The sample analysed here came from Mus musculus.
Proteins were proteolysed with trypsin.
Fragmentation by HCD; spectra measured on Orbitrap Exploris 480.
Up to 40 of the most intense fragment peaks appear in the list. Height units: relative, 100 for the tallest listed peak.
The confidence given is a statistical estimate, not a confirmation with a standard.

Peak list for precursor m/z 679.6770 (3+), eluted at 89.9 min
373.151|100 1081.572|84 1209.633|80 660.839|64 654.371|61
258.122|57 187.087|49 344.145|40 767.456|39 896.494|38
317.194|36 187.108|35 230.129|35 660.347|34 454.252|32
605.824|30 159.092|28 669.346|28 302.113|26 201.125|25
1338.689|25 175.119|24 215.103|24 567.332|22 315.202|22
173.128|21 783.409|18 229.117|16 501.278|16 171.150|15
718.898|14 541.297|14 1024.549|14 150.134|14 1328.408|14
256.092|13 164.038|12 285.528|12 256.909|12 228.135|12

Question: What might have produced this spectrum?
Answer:
1. AWDVEVQGAGQELSLHAAR (confidence 0.99)

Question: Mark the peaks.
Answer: [(159.092, "W immonium"), (173.128, "internal LS-CO"), (175.119, "y1"), (187.108, "internal DV-CO"), (201.125, "internal LS"), (215.103, "internal DV"), (228.135, "internal VQ"), (229.117, "internal VE"), (230.129, "a2"), (258.122, "b2"), (302.113, "internal WD"), (317.194, "y3"), (344.145, "internal DVE"), (373.151, "b3"), (454.252, "y4"), (541.297, "y10++"), (567.332, "y5"), (654.371, "y6"), (660.347, "y13-H2O++"), (660.839, "y13-NH3++"), (669.346, "y13++"), (767.456, "y7"), (783.409, "y15++"), (896.494, "y8"), (1024.549, "y9"), (1081.572, "y10"), (1209.633, "y12")]